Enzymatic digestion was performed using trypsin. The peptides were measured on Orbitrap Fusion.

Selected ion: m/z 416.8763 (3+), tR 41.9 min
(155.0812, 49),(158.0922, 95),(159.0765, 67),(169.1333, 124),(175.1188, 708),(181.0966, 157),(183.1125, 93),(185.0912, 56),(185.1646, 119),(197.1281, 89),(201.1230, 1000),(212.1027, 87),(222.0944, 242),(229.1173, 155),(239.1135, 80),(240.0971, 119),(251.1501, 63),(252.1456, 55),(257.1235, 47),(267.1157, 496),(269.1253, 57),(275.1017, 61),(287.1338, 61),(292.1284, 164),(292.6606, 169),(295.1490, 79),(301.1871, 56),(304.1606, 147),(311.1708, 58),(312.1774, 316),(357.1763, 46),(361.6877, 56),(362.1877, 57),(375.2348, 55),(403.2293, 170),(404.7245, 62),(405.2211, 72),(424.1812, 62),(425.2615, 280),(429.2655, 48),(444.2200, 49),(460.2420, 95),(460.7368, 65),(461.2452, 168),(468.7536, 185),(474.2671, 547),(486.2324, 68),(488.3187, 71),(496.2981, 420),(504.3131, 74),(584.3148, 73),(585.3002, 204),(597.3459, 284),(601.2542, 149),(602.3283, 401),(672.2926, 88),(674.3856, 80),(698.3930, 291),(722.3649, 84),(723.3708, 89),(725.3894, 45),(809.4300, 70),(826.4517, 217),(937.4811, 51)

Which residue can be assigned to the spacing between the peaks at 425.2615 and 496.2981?
The gap is 71.0366, which matches alanine (A), residue mass 71.0371.

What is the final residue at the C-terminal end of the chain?
Arginine, R.

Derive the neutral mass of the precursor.
Result 1247.607 Da; calc: (m/z − 1.00728) × 3.

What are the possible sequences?
1. MYQQTTALHR (confidence 0.99)

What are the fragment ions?
158.09,y1-NH3
175.12,y1
267.12,a2
295.15,y2-NH3
312.18,y2
404.72,y7-H2O^2
425.26,y3
468.75,y8-H2O^2
496.30,y4
597.35,y5
698.39,y6
809.43,y7-NH3
826.45,y7
937.48,y8-NH3
Probably mixed in: DLQAVER [z=2] - b2 229.12, y2 304.16, b3 357.18, y3 403.23, y4 474.27, y5 602.33